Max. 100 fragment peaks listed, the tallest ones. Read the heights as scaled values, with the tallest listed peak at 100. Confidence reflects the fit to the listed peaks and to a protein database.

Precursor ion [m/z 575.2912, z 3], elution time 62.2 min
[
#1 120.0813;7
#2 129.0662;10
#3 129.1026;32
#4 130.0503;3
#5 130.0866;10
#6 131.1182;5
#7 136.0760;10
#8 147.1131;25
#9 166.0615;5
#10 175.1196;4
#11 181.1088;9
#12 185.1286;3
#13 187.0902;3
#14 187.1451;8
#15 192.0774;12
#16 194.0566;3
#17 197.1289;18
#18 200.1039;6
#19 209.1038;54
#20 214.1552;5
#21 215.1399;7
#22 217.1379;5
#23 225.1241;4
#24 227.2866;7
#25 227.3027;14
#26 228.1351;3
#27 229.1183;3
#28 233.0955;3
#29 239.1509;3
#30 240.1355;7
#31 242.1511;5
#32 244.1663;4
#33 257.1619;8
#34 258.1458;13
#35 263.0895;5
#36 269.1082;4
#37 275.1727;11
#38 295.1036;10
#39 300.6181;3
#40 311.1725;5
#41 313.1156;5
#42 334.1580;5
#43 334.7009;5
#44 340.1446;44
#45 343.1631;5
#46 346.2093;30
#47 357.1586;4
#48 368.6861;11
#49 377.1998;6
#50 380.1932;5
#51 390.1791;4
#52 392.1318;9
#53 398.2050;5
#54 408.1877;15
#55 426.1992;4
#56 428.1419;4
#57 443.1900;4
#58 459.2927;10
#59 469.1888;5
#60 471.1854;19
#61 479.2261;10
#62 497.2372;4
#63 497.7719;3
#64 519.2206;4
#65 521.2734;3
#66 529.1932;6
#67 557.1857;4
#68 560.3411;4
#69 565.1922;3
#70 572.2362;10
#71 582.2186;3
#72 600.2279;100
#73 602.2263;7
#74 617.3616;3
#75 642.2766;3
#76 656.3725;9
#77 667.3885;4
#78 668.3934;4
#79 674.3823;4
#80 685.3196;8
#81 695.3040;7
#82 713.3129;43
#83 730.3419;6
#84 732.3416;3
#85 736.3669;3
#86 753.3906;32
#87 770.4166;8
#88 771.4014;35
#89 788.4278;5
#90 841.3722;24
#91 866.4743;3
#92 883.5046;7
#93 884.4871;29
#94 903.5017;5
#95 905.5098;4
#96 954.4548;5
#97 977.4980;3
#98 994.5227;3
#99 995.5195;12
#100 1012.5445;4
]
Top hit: unassigned
Measured neutral mass: 1722.852 Da

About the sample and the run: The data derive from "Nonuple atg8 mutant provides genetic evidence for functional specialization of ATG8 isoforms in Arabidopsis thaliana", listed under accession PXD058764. Taxon: Arabidopsis thaliana. The peptides come from proteins digested with trypsin. The measurements used Orbitrap Exploris 480 as the mass spectrometer and HCD for fragmentation.